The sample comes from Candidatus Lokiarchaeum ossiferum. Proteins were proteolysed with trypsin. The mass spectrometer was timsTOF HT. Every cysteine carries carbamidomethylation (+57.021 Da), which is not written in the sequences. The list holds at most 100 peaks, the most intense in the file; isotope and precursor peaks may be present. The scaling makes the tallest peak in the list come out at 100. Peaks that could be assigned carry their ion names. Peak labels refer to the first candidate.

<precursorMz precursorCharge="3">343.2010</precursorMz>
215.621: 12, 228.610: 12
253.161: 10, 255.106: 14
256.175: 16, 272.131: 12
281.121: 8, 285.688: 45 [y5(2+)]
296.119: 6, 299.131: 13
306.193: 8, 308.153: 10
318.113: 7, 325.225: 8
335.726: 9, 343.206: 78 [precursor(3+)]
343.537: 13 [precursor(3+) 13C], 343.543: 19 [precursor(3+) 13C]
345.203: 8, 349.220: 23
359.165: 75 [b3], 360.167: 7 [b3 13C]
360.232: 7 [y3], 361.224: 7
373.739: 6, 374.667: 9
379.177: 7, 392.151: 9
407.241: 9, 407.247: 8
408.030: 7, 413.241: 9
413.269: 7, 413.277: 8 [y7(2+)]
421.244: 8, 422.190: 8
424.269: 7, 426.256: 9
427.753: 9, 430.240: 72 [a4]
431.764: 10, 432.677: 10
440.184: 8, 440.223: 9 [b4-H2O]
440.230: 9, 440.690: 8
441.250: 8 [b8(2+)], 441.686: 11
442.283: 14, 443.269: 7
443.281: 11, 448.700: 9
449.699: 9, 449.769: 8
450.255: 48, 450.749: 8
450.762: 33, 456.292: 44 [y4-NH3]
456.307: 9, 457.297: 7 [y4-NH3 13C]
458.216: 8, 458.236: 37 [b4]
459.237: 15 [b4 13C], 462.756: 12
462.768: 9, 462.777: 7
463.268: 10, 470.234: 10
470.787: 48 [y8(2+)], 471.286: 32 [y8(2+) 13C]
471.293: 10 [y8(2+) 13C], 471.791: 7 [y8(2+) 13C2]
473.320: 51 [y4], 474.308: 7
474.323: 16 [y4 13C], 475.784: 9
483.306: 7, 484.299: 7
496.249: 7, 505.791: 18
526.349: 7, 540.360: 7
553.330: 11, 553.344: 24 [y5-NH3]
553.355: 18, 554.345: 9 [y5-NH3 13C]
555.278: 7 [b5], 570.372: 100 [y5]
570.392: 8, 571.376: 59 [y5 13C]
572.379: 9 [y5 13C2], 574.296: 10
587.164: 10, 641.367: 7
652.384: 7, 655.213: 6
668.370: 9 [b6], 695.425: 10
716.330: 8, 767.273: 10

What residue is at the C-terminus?
Lysine [K].

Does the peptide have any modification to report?
No, there is none to report.

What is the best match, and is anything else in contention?
SDRVPLRGK [0.90]

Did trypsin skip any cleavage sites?
2; cleavage was missed after R3 and R7.

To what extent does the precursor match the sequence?
The calculated m/z is 343.2051, so the error is -11.9 ppm.

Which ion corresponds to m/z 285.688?
m/z: 285.688 | Ion: y5(2+) | Description: the last 5 residues (PLRGK), charge 2+

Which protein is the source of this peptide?
Methionine aminopeptidase (NEF87_004454, A0ABY6I018), residues 254 to 262.